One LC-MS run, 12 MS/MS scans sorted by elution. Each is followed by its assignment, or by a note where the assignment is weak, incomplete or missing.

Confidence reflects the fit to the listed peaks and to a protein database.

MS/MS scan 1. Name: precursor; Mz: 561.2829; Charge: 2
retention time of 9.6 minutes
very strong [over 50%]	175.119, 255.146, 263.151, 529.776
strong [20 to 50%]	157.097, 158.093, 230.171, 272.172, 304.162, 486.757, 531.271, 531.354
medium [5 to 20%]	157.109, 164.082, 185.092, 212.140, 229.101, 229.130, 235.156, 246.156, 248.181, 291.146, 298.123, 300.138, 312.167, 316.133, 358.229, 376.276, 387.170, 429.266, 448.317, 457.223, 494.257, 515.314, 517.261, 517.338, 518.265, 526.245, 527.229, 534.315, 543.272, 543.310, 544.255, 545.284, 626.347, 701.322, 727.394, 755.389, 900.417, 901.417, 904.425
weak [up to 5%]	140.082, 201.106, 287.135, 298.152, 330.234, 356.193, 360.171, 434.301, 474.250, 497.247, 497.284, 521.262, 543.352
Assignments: no assignments
Leading candidate: no confident match

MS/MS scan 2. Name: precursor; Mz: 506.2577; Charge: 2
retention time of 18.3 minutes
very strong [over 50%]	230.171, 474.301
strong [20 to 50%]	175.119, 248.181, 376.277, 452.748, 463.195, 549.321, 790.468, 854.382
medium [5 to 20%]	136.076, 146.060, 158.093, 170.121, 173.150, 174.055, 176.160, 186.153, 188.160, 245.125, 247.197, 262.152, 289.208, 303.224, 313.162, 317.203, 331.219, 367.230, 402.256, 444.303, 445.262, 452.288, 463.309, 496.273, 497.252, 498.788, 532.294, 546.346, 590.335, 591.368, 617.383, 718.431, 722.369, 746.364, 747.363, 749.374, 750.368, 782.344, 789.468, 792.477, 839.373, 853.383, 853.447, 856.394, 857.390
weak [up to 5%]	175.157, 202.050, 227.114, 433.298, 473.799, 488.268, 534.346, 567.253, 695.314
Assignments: no assignments
Leading candidate: none found

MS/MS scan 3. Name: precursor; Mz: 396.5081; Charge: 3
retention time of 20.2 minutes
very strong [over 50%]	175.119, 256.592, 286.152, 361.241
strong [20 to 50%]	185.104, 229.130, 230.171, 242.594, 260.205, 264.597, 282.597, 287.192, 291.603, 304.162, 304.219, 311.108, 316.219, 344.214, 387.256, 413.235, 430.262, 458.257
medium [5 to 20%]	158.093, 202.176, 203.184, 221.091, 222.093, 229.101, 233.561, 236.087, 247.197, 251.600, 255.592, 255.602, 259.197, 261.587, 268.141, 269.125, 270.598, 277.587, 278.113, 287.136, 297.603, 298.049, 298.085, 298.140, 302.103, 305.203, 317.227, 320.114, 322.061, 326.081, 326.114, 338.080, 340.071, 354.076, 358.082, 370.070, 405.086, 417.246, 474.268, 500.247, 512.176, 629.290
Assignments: no assignments
Leading candidate: unidentified

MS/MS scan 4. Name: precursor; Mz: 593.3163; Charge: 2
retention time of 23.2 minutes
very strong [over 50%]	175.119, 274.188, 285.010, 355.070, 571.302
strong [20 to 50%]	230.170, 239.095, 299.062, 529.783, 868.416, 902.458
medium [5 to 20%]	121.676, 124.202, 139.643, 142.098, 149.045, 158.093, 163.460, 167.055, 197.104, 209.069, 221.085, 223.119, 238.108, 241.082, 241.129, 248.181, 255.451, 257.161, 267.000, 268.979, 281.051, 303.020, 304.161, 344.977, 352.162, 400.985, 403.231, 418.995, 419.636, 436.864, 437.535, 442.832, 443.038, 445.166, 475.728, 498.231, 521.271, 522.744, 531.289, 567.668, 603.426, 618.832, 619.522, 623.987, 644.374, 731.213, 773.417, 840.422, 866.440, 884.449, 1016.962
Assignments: no assignments
Leading candidate: unassigned

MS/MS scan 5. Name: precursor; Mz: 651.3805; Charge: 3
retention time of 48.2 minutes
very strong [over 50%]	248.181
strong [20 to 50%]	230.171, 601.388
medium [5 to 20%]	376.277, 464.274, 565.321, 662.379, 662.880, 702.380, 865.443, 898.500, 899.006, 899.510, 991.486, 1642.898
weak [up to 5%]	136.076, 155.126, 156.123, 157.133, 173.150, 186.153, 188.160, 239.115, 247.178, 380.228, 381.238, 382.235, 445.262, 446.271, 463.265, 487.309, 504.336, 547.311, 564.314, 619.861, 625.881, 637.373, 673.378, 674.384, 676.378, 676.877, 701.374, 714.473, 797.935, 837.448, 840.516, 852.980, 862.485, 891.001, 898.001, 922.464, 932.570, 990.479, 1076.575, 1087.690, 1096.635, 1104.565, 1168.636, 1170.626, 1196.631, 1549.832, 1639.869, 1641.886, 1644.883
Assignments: no assignments
Leading candidate: not identified

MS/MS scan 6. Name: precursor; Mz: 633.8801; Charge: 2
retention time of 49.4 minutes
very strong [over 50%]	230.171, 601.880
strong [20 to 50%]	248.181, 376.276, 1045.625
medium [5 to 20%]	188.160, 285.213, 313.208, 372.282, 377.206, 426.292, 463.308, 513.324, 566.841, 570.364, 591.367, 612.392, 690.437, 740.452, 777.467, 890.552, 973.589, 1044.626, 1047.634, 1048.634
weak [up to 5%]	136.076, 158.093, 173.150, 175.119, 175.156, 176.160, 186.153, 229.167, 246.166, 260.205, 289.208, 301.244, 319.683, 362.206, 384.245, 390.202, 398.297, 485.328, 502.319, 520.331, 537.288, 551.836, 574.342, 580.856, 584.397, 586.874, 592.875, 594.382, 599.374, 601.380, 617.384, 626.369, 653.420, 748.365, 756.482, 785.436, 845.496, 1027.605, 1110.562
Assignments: 601.88 parent-CH4SO++, 230.17 whole tag, 376.28 y1+, 463.31 y2+, 777.47 y5+, 890.55 y6+, 377.21 b1+, 426.29 b2-CH4SO+, 740.45 b5-CH4SO+
Leading candidate: (tmt)-M(ox)LNTVSK(tmt)
P(correct): 0.60

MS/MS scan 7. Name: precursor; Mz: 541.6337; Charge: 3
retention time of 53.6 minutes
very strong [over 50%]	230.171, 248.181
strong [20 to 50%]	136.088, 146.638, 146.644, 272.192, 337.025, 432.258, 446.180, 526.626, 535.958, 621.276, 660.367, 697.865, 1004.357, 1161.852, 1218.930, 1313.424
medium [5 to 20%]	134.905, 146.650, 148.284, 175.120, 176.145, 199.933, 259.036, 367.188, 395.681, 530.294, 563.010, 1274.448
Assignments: no assignments
Leading candidate: no peptide assigned

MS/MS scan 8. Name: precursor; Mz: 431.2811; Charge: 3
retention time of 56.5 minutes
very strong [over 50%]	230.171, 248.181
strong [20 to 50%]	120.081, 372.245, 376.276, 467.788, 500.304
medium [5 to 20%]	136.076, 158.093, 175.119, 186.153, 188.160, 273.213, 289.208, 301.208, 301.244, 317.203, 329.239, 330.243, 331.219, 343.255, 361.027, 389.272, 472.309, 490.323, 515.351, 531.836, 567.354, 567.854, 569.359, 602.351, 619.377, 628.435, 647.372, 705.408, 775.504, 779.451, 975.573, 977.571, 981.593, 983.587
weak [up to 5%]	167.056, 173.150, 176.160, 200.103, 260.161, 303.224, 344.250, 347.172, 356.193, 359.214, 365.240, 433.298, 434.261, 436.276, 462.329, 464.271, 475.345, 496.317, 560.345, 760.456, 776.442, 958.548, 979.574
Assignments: 230.17 whole tag, 120.08 imm F, 500.30 b3+, 376.28 y1+, 372.25 b2+, 647.37 b4+, 515.35 y2-NH3+, 301.21 b1+, 628.44 y3-NH3+, 619.38 a4+, 273.21 a1+, 472.31 a3+, 775.50 y4-NH3+, 344.25 a2+, 496.32 y6++, 347.17 int AQF, 760.46 b5+
Leading candidate: (tmt)-AAQFLRK(tmt)
P(correct): 0.90

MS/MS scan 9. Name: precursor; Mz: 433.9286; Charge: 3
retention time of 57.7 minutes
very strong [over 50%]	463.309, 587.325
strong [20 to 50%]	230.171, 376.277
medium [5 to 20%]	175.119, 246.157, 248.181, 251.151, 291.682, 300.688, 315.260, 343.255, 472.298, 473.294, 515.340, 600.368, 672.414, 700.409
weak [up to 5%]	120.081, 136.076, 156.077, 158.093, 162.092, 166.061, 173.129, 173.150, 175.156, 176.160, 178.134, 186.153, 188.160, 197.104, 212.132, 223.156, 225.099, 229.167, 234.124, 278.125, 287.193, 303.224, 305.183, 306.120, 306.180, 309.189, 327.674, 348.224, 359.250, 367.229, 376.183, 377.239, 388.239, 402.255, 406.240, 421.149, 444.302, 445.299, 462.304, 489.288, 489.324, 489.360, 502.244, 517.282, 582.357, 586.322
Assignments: 587.33 b3+, 463.31 y2+, 230.17 whole tag, 376.28 y1+, 472.30 b2+, 700.41 b4+, 300.69 y3++, 343.26 b1+, 291.68 y3-H2O++, 251.15 int LH, 672.41 a4+, 315.26 a1+, 600.37 y3+, 445.30 y2-H2O+, 444.30 a2+, 225.10 int HS, 582.36 y3-H2O+, 223.16 y2-H2O++, 348.22 y4-H2O++, 197.10 int HS-CO, 359.25 y1-NH3+
Leading candidate: (tmt)-LEDLHSK(tmt)
P(correct): 0.90
Protein's organism: Mus musculus

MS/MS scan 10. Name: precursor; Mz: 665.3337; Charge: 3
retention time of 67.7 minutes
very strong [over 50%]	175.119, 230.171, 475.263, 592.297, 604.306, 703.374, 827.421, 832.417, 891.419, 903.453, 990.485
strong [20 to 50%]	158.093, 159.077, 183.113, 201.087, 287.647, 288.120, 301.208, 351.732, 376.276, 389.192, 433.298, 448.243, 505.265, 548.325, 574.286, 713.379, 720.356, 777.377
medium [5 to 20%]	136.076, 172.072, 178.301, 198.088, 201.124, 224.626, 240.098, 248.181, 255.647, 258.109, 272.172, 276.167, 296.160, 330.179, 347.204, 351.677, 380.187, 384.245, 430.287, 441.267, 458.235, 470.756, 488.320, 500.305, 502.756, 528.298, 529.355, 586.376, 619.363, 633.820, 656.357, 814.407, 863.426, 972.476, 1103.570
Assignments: no assignments
Leading candidate: no reliable match

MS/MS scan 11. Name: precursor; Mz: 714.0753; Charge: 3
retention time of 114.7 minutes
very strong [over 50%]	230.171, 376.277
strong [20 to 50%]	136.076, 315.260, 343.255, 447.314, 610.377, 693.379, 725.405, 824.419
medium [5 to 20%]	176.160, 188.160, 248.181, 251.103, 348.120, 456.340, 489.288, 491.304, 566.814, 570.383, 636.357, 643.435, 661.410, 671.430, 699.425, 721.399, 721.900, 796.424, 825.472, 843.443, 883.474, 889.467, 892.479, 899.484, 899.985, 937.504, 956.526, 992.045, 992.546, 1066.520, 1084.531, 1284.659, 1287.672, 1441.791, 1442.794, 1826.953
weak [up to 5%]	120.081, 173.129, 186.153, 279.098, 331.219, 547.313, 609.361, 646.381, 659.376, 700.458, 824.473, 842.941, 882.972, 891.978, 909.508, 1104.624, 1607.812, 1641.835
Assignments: 230.17 whole tag, 376.28 y1+, 136.08 imm Y, 343.26 b1+, 315.26 a1+, 899.99 y13++ iso1, 899.48 y13++, 883.47 b13++ iso1, 491.30 y2+, 882.97 b13++
Leading candidate: (tmt)-LALMYRM(ox)QVANIDK(tmt)
P(correct): 0.30
Close rivals: (tmt)-LALM(ox)YRMQVANIDK(tmt) (0.05)
These differ only in where the modification sits.
Further peaks fit a co-eluting peptide: (tmt)-TTGFGMIYDSLDYAK(tmt), charge 3, m/z 714.04; its peaks: 447.31 y2+, 489.29 b3+, 610.38 y3+, 636.36 b4+, 693.38 b5+, 725.41 y4+, 824.42 b6+, 937.50 b7+

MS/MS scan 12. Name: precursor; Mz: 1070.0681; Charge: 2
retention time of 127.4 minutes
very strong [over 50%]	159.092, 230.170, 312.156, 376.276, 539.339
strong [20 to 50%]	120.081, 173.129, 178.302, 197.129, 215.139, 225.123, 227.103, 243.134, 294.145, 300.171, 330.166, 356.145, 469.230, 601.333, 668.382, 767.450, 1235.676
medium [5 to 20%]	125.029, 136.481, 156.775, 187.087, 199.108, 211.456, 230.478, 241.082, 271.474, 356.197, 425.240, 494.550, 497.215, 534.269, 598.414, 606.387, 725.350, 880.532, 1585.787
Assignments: no assignments
Leading candidate: no peptide assigned

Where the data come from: Sample source (organism): Mus musculus. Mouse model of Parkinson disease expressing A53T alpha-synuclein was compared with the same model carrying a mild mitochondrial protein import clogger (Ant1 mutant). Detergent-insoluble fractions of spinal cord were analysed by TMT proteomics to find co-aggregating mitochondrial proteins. Recorded for this sample: material: spinal cord, Triton X-100 insoluble fraction; extract: 0.5% Triton X-100 insoluble fraction. The sample was digested using trypsin. Spectrometer: Orbitrap Fusion Lumos.